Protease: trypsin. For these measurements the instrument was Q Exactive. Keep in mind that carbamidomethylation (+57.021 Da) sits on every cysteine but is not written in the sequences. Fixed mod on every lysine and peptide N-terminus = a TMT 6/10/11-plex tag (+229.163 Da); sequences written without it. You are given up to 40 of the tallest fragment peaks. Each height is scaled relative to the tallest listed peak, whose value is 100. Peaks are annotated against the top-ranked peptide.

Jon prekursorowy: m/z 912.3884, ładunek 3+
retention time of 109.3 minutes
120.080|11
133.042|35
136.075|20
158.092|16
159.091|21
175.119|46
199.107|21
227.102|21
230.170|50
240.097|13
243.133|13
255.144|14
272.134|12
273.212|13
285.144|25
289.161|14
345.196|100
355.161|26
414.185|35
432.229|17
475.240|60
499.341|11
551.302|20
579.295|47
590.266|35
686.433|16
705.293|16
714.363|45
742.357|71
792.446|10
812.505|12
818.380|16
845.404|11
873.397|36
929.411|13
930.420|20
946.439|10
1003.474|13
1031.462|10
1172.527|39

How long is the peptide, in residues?
The peptide is 20 residues long.

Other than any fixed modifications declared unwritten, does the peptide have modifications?
Yes, the peptide carries deamidation on N1.

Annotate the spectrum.
175.119 [y(1)]; 289.161 [y(2)]; 475.240 [y(3)]; 590.266 [y(4)]; 705.293 [y(5)]; 818.380 [y(6)]; 946.439 [y(7)]; 1172.527 [y(9)]; 345.196 [b(1)]; 432.229 [b(2)]; 579.295 [b(3)]; 742.357 [b(4)]; 873.397 [b(5)]; 930.420 [b(6)]; 1031.462 [b(7)]; 158.092 [y(1)-NH3]; 272.134 [y(2)-NH3]; 929.411 [y(7)-NH3]; 551.302 [a(3)]; 714.363 [a(4)]; 845.404 [a(5)]; 1003.474 [a(7)]; 199.107 [int. EP-CO]; 227.102 [int. EP]; 355.161 [int. PEQ]; 120.080 [imm. F]; 133.042 [imm. C(cam)]; 136.075 [imm. Y]; 159.091 [imm. W]; 230.170 [cleaved tag]

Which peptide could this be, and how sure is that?
N[Deamidated]SFYMGTCQDEPEQLDDWNR
Confidence: high